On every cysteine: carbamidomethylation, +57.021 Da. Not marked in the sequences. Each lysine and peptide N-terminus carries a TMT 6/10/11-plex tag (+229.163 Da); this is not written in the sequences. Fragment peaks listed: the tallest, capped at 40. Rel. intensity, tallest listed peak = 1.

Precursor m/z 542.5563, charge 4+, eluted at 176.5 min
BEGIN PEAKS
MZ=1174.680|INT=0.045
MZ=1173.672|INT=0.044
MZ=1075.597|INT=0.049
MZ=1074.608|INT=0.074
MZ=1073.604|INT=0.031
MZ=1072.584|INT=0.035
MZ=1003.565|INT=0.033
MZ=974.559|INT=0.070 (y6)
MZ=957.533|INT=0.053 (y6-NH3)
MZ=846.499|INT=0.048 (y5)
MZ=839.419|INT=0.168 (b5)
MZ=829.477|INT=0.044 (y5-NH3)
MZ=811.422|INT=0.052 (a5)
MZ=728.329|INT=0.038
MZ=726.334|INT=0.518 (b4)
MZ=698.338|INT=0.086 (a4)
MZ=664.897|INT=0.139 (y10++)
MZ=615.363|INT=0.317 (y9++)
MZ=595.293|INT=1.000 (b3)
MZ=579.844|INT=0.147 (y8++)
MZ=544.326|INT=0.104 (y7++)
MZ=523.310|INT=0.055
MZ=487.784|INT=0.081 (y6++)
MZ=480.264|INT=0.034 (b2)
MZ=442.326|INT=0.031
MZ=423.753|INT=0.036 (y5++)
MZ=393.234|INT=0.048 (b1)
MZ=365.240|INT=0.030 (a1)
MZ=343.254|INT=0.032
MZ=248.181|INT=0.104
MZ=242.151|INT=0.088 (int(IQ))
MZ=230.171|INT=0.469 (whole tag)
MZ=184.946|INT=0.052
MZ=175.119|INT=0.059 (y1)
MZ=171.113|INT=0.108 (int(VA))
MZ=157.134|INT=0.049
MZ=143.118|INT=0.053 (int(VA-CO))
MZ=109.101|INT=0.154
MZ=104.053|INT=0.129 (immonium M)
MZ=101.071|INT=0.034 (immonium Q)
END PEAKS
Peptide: YSDMIVAAIQAEKNR
Certainty: confident, 99%
Molecular formula: C89[13C]8H161N23[15N]2O28S; Monoisotopic mass: 2166.1873 Da; Error: +4.1 ppm; Intensity explained: 83%; Backbone bonds with an ion: 11 of 14; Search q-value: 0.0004; Residues whose order the peaks leave open: A11-N14

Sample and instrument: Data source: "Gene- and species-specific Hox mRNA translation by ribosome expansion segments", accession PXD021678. Sample species: Mus musculus. The study asks how a stem-loop in the 5' UTR of mouse Hoxa9 mRNA recruits ribosomes through rRNA expansion segment ES9S. RNA-protein complexes were pulled down with 4xS1m-aptamer fusion RNAs (Hoxa9 elements P3 and P4 in C3H/10T1/2 cell lysate; Hoxa9 IRES180 and an unrelated viral IRES in E11.5 embryo lysate) against an aptamer-only control, and quantified by TMT 6plex. Digest: trypsin. Mass spectrometer LTQ Orbitrap Elite, fragmentation HCD.